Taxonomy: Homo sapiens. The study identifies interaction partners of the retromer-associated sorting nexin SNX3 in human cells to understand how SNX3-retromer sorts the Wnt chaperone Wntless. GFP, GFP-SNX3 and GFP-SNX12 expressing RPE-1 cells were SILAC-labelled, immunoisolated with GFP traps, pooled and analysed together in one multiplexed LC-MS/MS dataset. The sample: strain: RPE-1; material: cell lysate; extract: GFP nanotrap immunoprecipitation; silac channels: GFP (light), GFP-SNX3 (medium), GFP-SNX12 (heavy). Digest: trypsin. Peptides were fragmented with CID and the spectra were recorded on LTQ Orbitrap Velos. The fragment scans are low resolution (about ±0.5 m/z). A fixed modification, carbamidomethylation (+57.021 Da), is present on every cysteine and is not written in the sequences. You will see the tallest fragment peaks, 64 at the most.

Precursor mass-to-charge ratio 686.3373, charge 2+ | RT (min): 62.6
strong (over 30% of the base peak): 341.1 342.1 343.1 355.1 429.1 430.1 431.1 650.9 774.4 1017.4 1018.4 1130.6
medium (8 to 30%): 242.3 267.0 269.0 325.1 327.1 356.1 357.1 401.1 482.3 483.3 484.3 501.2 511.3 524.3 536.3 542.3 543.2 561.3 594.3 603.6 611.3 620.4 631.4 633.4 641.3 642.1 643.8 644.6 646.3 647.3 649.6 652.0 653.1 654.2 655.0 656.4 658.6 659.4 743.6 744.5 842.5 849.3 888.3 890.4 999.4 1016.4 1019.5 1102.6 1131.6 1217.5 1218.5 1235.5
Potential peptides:
#1 R[Label:13C(6)15N(4)]WEYENELSK[Label:13C(6)15N(2)] [very high, 98%]
Theoretical neutral mass: 1370.6585 Da; Matched intensity: 26%; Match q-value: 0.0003; Protein match: Desmoplakin (DSP, P15924); Location: 1341-1350; Observed mass: 1370.660 Da; Order not fixed by the main ion series: R1-E3, Y4-E5
Peak annotations: y2 242.3 | y3 355.1 | y4 484.3 | y7 890.4 | b3 482.3 | b5 774.4 | b6 888.3 | b7 1017.4 | b8 1130.6 | b9 1217.5 | b7-H2O 999.4 | a2 325.1 | b7 M+1 1018.4 | b8 M+1 1131.6 | b9 M+1 1218.5